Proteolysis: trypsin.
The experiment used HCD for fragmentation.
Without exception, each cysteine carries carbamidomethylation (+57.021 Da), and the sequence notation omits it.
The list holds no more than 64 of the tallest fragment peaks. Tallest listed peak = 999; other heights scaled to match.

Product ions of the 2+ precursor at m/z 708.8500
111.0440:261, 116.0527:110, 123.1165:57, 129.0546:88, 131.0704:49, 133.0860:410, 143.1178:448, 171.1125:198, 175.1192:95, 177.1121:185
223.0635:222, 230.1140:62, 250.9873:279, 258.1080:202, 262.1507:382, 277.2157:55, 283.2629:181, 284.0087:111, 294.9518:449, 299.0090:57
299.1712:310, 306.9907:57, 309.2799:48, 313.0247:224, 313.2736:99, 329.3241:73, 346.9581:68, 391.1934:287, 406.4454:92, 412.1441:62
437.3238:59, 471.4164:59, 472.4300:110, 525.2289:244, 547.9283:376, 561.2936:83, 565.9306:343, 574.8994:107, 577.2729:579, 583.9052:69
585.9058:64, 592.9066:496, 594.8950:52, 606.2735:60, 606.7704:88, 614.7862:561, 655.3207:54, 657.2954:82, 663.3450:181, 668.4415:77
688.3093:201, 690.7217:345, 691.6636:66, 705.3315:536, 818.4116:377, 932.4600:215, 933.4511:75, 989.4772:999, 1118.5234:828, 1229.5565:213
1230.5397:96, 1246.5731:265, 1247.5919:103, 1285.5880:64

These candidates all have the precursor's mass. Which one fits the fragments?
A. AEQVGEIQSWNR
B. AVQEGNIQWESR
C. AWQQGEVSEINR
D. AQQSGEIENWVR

Best fit: B

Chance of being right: 0.99
Peak identities: {"989.4772": "y8", "1118.5234": "y9", "577.2729": "y4", "614.7862": "y10-H2O++", "705.3315": "y5", "143.1178": "a2", "262.1507": "y2", "818.4116": "y6", "299.1712": "b3", "391.1934": "y3", "1246.5731": "y10", "932.4600": "y7", "1229.5565": "y10-NH3", "258.1080": "int(QE)", "688.3093": "y5-NH3", "171.1125": "b2", "175.1192": "y1", "230.1140": "int(QE-CO)"}